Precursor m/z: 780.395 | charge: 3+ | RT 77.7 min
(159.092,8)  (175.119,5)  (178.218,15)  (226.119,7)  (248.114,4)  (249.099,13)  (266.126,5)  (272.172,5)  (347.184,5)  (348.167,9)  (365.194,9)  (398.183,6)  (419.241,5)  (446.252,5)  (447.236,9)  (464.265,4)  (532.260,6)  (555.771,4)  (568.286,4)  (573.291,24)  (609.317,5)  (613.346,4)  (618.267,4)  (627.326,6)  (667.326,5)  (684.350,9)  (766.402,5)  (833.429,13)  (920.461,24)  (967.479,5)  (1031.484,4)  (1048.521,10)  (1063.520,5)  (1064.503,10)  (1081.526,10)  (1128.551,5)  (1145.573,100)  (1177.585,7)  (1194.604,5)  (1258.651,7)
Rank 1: QHVVYGPWNLPQSGYSHLTR
Probability: 99%
Elemental formula: C107H155N31O29
Monoisotopic mass: 2338.1607 Da
Cleavages seen: 13 of 19
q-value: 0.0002
Protein's organism: Macaca mulatta
Marked peaks:
159.092,Imm-W
175.119,y1
226.119,internal PQ
248.114,b2-H2O
249.099,b2-NH3
266.126,b2
347.184,b3-H2O
348.167,b3-NH3
365.194,b3
398.183,internal PWN
446.252,b4-H2O
447.236,b4-NH3
464.265,b4
532.260,b9-H2O++
573.291,y10++
609.317,b5-H2O
613.346,y5
627.326,b5
667.326,b6-NH3
684.350,b6
833.429,y7
920.461,y8
967.479,b8
1031.484,y9-NH3
1048.521,y9
1063.520,b9-H2O
1064.503,b9-NH3
1081.526,b9
1128.551,y10-NH3
1145.573,y10
1177.585,b10-NH3
1194.604,b10
1258.651,y11

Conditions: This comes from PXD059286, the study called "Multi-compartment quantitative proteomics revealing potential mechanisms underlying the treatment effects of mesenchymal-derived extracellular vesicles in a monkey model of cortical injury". Taxonomy: Macaca mulatta. Conditions of this sample: material: depleted plasma; health: cortical injury of primary motor cortex; time: 14 days after injury (before second infusion). Digestion of the proteins employed trypsin. Fragmentation by HCD; spectra measured on Orbitrap Fusion Lumos.